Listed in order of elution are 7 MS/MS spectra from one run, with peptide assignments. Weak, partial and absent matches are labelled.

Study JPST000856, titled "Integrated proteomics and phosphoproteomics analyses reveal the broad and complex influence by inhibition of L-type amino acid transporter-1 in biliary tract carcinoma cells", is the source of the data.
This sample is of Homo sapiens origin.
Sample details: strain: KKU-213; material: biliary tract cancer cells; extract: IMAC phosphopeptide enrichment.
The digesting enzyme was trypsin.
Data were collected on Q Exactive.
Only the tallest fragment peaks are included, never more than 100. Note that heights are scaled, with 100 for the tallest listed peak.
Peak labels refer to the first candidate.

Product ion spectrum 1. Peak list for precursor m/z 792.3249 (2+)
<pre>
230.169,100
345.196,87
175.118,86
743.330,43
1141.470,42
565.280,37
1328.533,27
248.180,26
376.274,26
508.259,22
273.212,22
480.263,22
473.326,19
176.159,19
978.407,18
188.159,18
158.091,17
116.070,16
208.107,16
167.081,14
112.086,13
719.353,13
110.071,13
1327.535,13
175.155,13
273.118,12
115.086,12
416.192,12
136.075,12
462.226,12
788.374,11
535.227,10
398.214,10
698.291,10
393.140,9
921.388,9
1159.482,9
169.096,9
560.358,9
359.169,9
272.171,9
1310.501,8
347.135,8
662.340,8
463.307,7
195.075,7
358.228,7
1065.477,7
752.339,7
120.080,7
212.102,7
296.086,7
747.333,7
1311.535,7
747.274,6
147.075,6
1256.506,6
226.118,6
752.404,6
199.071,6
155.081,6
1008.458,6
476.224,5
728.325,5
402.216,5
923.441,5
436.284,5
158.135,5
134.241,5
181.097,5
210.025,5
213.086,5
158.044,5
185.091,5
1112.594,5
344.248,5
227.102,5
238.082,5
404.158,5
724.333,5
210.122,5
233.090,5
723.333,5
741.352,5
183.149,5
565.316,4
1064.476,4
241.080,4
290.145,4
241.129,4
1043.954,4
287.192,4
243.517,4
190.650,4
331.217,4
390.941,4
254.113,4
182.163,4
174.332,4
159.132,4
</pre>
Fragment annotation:
175.118: y1
290.145: y2
535.227: y5
698.291: y6
345.196: b1
508.259: b2
565.280: b3
719.353: b5
158.091: y1-NH3
273.118: y2-NH3
404.158: y3-NH3
921.388: y9-H3PO4
978.407: y10-H3PO4
1141.470: y11-H3PO4
788.374: b6-H3PO4
1008.458: b8-H3PO4
1065.477: b9-H3PO4
1311.535: b11-H3PO4
480.263: a2
743.330: precursor-H3PO4²⁺
212.102: int(GPG)
112.086: Imm-R-NH3
136.075: Imm-Y
230.169: whole tag
Likeliest peptide: (+229.16)-DYGPGS(+79.97)YGGMDR
Confidence: 0.99
Lower-ranked matches: none

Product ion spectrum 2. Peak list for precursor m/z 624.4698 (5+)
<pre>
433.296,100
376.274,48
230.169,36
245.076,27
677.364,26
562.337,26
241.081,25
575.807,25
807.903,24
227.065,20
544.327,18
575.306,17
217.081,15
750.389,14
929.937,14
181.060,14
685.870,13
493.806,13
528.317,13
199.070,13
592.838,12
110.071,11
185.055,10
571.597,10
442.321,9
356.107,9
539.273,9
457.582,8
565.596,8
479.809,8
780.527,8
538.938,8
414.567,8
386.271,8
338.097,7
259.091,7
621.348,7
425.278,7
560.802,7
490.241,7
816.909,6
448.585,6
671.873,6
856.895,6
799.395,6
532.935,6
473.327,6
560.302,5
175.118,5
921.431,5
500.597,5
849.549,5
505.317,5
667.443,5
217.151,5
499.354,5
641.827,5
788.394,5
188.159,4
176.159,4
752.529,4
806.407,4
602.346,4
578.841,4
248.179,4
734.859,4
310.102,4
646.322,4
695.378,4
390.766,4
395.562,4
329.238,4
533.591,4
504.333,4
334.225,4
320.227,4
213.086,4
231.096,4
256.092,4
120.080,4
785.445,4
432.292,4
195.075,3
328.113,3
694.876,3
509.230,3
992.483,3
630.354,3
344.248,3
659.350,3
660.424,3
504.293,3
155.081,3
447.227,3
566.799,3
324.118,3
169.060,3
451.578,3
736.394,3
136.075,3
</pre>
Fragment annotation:
376.274: y1
433.296: y2
217.151: y2²⁺
562.337: y3
677.364: y4
806.407: y5
386.271: b1
499.354: b2
667.443: b4
334.225: b4²⁺
780.527: b5
390.766: b5²⁺
544.327: y3-H2O
659.350: y4-H2O
788.394: y5-H2O
849.549: b6-H3PO4
425.278: b6-H3PO4²⁺
493.806: b7-H3PO4²⁺
641.827: b9-H3PO4²⁺
734.859: b11-H3PO4²⁺
856.895: b13-H3PO4²⁺
752.529: a5
110.071: Imm-H
230.169: whole tag
Likeliest peptide: (+229.16)-RLPALS(+79.97)HS(+79.97)EGEEDEDEEEDEGK(+229.16)
Confidence: 0.99
Lower-ranked matches: none

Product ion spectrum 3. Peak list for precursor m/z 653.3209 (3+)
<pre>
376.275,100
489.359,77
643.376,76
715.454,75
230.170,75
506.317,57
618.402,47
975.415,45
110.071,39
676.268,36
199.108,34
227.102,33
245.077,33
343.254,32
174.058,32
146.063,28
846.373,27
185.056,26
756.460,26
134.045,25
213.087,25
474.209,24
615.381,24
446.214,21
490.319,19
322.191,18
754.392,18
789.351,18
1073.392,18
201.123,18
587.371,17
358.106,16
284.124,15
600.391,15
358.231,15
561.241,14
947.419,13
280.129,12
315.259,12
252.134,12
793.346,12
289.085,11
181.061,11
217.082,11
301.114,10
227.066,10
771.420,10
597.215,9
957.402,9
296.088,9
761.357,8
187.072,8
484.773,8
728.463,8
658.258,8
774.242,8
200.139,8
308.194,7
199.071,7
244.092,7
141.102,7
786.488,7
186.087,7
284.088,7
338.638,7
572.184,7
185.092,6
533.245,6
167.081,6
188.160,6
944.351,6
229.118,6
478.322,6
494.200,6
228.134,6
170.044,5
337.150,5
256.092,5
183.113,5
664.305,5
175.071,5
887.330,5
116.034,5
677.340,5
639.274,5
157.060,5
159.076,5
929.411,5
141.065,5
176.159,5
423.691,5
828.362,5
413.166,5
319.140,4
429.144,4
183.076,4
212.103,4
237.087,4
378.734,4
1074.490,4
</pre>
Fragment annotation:
376.275: y1
489.359: y2
618.402: y3
715.454: y4
358.231: y4²⁺
786.488: y5
572.184: b5
774.242: b7
887.330: b8
944.351: b9
1073.392: b10
600.391: y3-H2O
183.076: b2-H3PO4
280.129: b3-H3PO4
337.150: b4-H3PO4
474.209: b5-H3PO4
561.241: b6-H3PO4
676.268: b7-H3PO4
338.638: b7-H3PO4²⁺
789.351: b8-H3PO4
846.373: b9-H3PO4
423.691: b9-H3PO4²⁺
975.415: b10-H3PO4
1074.490: b11-H3PO4
494.200: int(PGHSD)
110.071: Imm-H
230.170: whole tag
Likeliest peptide: (+42.01)-AS(+79.97)PGHSDLGEVAPEIK(+229.16)
Confidence: 0.99
Lower-ranked matches: none

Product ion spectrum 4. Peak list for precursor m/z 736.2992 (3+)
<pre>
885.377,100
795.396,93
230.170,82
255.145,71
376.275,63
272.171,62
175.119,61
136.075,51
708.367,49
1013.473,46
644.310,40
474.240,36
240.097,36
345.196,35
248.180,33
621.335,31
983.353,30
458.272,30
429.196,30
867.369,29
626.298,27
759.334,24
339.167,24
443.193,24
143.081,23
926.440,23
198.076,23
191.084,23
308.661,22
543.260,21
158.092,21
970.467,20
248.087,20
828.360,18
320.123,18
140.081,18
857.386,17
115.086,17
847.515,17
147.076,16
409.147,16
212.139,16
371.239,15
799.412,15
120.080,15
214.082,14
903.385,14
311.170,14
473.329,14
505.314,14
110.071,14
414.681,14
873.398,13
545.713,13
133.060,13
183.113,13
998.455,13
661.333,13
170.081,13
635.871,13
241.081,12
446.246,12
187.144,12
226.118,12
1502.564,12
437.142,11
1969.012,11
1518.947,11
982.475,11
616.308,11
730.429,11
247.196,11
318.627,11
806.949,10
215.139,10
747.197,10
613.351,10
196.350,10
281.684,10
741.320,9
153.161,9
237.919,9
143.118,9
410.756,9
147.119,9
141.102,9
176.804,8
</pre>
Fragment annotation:
175.119: y1
272.171: y2
371.239: y3
458.272: y4
621.335: y5
311.170: y5²⁺
708.367: y6
795.396: y7
926.440: y8
1013.473: y9
345.196: b1
474.240: b2
158.092: y1-NH3
255.145: y2-NH3
543.260: b3-H3PO4
644.310: b4-H3PO4
759.334: b5-H3PO4
983.353: b7-H3PO4
446.246: a2
136.075: Imm-Y
230.170: whole tag
Likeliest peptide: (+229.16)-DES(+79.97)TDS(+79.97)GLSMSSYSVPR
Confidence: 0.70
Lower-ranked matches: (+229.16)-DEST(+79.97)DS(+79.97)GLSMSSYSVPR (0.20)
The doubt is over which residue is modified.

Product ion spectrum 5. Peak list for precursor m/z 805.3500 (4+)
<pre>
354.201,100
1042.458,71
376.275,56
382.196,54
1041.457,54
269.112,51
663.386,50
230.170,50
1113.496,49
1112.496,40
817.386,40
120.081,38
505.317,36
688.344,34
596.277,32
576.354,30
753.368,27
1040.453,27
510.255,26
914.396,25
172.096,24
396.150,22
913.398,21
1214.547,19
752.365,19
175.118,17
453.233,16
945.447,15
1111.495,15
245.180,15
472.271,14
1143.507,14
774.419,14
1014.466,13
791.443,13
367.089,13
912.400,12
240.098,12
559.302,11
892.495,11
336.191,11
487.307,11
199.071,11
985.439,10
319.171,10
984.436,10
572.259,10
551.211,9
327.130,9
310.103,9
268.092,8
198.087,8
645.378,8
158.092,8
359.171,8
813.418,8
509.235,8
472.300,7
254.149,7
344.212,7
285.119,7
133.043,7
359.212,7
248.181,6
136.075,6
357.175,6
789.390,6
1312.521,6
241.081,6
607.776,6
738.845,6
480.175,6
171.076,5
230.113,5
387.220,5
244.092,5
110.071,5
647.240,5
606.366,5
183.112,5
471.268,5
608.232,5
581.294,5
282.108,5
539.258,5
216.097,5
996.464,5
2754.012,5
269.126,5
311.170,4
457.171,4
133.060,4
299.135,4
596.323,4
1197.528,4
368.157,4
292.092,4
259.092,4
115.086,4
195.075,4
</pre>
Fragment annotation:
376.275: y1
505.317: y2
576.354: y3
663.386: y4
791.443: y5
892.495: y6
344.212: b1
472.271: b2
559.302: b3
688.344: b4
817.386: b5
945.447: b6
1312.521: b9
487.307: y2-H2O
645.378: y4-H2O
774.419: y5-NH3
387.220: y5-H2O²⁺
1014.466: b7-H3PO4
1143.507: b8-H3PO4
1214.547: b9-H3PO4
789.390: a5
357.175: int(QLD)
120.081: Imm-F
230.170: whole tag
Likeliest peptide: (+229.16)-NQSEEQS(+79.97)EASS(+79.97)EQLDQFTQSAEK(+229.16)
Confidence: 0.65
Lower-ranked matches: (+229.16)-NQSEEQS(+79.97)EAS(+79.97)SEQLDQFTQSAEK(+229.16) (0.30)
The doubt is over which residue is modified.

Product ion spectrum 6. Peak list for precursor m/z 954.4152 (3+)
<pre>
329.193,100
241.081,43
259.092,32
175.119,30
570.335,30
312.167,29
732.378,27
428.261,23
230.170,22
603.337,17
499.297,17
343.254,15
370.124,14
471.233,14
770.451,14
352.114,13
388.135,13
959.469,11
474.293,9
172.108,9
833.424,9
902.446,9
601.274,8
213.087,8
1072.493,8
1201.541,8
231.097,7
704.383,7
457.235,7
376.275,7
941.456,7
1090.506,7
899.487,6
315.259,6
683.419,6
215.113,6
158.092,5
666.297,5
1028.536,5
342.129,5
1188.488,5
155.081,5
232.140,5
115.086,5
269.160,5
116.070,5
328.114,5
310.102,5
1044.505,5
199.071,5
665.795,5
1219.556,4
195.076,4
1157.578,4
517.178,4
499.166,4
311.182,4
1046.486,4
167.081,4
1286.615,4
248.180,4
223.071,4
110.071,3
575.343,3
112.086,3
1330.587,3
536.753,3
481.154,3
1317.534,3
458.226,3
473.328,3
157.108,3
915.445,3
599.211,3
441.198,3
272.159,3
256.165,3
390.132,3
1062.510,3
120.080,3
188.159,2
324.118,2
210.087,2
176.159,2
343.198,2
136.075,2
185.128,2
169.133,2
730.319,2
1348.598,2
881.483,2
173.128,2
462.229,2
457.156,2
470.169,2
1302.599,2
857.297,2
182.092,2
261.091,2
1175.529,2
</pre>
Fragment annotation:
175.119: y1
232.140: y2
329.193: y3
428.261: y4
499.297: y5
570.335: y6
683.419: y7
770.451: y8
899.487: y9
1028.536: y10
1157.578: y11
1286.615: y12
343.254: b1
474.293: b2
603.337: b3
732.378: b4
833.424: b5
1188.488: b8
1317.534: b9
157.108: y1-H2O
158.092: y1-NH3
215.113: y2-NH3
311.182: y3-H2O
312.167: y3-NH3
881.483: y9-H2O
902.446: b6-H3PO4
959.469: b7-H3PO4
1090.506: b8-H3PO4
1219.556: b9-H3PO4
1348.598: b10-H3PO4
315.259: a1
575.343: a3
704.383: a4
155.081: int(PG)
185.128: int(IA)
213.087: int(ET-H2O)
231.097: int(ET)
241.081: int(EE-H2O)
256.165: int(IAA)
259.092: int(EE)
261.091: int(ME)
272.159: int(SIA)
343.198: int(SIAA)
370.124: int(EEE-H2O)
388.135: int(EEE)
390.132: int(MEE)
517.178: int(EEEE)
112.086: Imm-R-NH3
230.170: whole tag
Likeliest peptide: (+229.16)-IMEETS(+79.97)GMEEEEEEESIAAVPGR
Confidence: 0.95
Lower-ranked matches: none

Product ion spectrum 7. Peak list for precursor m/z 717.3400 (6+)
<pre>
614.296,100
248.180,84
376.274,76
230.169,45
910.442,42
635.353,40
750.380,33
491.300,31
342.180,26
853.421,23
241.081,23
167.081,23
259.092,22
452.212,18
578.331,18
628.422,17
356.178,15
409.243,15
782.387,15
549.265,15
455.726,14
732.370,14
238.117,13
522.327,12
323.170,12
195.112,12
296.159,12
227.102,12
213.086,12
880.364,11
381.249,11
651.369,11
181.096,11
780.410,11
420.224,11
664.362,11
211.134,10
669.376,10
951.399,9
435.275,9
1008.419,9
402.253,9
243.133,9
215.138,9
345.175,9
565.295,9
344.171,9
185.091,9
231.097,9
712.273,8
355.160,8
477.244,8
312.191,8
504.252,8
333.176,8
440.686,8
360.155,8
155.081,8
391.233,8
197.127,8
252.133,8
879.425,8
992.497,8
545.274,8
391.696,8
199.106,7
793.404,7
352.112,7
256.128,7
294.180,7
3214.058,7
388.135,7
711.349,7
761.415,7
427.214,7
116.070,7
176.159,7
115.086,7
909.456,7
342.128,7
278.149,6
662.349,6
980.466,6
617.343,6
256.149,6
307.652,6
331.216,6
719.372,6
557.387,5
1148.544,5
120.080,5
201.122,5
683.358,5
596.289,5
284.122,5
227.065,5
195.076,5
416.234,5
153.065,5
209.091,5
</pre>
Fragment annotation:
376.274: y1
491.300: y2
578.331: y3
635.353: y4
750.380: y5
879.425: y6
980.466: y7
416.234: b2
545.274: b3
712.273: b4
880.364: b6
951.399: b7
1008.419: b8
617.343: y4-H2O
732.370: y5-H2O
614.296: b4-H3PO4
711.349: b5-H3PO4
782.387: b6-H3PO4
853.421: b7-H3PO4
910.442: b8-H3PO4
331.216: a1
238.117: int(PSA-H2O)
252.133: int(GPP)
256.128: int(PSA)
278.149: int(PPT-H2O)
294.180: int(PTL-H2O)
296.159: int(PPT)
312.191: int(PTL)
323.170: int(PPQ)
355.160: int(PQE)
388.135: int(EEE)
409.243: int(PPTL)
420.224: int(PPPQ)
452.212: int(PPQE)
522.327: int(PPTLL)
549.265: int(PPPQE)
565.295: int(PPQEL)
651.369: int(PPTLLE)
662.349: int(PPPQEL)
664.362: int(PPQELV)
683.358: int(PTLLEE)
230.169: whole tag
Likeliest peptide: (+229.16)-EGES(+79.97)PAAGPPPQELVEEEPSAPPTLLEEETEDGSDK(+229.16)
Confidence: 0.90
Lower-ranked matches: none